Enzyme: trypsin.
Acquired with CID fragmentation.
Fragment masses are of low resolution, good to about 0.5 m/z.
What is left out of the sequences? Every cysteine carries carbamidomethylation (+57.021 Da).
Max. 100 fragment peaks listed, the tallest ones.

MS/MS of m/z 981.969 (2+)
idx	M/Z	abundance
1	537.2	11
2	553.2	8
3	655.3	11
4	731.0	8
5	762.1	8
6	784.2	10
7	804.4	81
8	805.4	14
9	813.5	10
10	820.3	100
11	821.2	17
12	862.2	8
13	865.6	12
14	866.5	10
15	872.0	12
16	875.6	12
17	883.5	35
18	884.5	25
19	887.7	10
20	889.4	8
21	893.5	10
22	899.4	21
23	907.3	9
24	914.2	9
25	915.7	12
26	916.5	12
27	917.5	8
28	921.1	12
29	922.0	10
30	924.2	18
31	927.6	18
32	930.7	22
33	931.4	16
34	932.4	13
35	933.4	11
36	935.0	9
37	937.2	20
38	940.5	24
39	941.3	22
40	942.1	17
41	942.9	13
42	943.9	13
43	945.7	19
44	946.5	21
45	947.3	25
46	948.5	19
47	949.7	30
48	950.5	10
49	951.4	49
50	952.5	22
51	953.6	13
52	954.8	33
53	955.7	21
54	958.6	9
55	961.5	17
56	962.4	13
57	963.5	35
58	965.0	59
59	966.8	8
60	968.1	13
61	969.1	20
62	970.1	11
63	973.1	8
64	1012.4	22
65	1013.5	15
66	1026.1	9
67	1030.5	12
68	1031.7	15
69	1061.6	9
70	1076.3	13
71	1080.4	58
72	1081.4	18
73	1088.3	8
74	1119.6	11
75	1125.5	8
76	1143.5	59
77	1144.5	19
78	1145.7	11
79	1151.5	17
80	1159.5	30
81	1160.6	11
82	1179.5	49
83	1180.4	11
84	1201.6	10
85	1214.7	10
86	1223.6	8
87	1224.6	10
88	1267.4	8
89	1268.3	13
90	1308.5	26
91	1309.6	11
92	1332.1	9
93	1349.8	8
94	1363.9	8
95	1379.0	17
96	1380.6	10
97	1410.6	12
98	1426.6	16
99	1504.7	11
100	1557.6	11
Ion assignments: 553.2: y4, 820.3: y7 +PGL, 951.4: y8 +M, 1080.4: y9 +E, 1179.5: y10 +V, 1308.5: y11 +E, 804.4: y14²⁺ +DLA, 655.3: b6, 883.5: b8 +EV, 1012.4: b9 +E, 1143.5: b10 +M, 1125.5: b10-H2O, 973.1: prec-H2O²⁺, 821.2: y7 isotope, 884.5: b8 isotope, 952.5: y8 isotope, 1013.5: b9 isotope, 1081.4: y9 isotope, 1144.5: b10 isotope, 1180.4: y10 isotope, 1309.6: y11 isotope
Peptide call: LELDLAEVEMPGLM(ox)ACR - 95%
Modified residues: oxidation on M14; Formula: C82H139N21O28S3; Measured neutral mass: 1961.923 Da